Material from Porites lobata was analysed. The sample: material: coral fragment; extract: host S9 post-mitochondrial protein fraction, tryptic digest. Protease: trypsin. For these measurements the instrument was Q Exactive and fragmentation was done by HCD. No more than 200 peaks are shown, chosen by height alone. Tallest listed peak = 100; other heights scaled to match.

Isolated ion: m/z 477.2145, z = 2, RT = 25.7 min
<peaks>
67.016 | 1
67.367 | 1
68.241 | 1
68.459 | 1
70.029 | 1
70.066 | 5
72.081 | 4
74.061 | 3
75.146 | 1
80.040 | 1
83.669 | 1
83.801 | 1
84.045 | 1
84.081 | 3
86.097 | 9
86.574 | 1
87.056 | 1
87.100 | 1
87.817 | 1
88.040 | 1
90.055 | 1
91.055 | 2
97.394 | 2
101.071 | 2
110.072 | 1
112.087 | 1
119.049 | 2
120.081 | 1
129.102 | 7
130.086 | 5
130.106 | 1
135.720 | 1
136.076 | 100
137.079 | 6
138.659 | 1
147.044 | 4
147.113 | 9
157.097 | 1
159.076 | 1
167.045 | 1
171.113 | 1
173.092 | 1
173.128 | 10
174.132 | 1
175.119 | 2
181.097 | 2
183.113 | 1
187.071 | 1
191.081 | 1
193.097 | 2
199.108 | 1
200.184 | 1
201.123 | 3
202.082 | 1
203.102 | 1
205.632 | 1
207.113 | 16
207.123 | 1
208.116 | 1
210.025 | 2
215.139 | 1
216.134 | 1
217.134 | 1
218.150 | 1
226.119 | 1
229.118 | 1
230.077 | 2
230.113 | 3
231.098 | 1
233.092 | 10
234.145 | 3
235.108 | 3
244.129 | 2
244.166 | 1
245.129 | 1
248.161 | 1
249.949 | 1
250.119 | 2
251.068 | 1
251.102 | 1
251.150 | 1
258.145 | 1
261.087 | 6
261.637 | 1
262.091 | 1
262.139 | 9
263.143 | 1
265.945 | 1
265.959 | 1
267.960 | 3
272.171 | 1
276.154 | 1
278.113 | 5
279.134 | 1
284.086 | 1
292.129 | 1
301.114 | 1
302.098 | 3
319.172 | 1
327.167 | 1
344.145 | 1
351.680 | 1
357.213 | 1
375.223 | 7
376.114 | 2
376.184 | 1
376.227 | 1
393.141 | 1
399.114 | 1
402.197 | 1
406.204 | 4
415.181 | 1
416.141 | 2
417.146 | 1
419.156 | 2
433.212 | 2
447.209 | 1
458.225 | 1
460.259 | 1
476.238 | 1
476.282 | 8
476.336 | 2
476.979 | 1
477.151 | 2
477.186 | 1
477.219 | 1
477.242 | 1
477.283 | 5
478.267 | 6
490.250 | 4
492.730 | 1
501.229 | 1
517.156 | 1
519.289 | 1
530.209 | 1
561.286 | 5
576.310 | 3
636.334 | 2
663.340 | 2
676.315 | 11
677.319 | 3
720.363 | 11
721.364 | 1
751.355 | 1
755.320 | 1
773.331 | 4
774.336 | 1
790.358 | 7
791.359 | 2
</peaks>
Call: YNDADLDK [99%]
Modifications: none
Elemental formula: C40H60N10O17
Calculated mass: 952.4138 Da
Mass error: +0.7 ppm
Bonds covered: 7 of 7
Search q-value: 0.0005
Taxon: Porites lobata
Neutral mass: 952.414 Da
Cleavage: one end was not made by the enzyme
Residues whose order the peaks leave open: none
Annotation:
mz,ion
84.081,imm. K-NH3
86.097,imm. L/I
87.056,imm. N
87.100,imm. L/I 13C
88.040,imm. D
129.102,y1-H2O
130.086,y1-NH3
130.106,y1-H2O 13C
136.076,imm. Y
137.079,imm. Y 13C
147.113,y1
159.076,internal-DA-CO
187.071,internal-DA
201.123,internal-DL-CO
202.082,internal-ND-CO
229.118,internal-DL
230.077,internal-ND
244.129,y2-H2O
250.119,a2
261.087,b2-NH3
262.091,b2-NH3 13C
262.139,y2
263.143,y2 13C
278.113,b2
301.114,internal-NDA
302.098,internal-DAD
344.145,internal-DLD
357.213,y3-H2O
375.223,y3
376.114,b3-NH3
376.227,y3 13C
393.141,b3
415.181,internal-DADL
416.141,internal-NDAD
417.146,internal-NDAD 13C
490.250,y4
561.286,y5
676.315,y6
677.319,y6 13C
773.331,y7-NH3
774.336,y7-NH3 13C
790.358,y7
791.359,y7 13C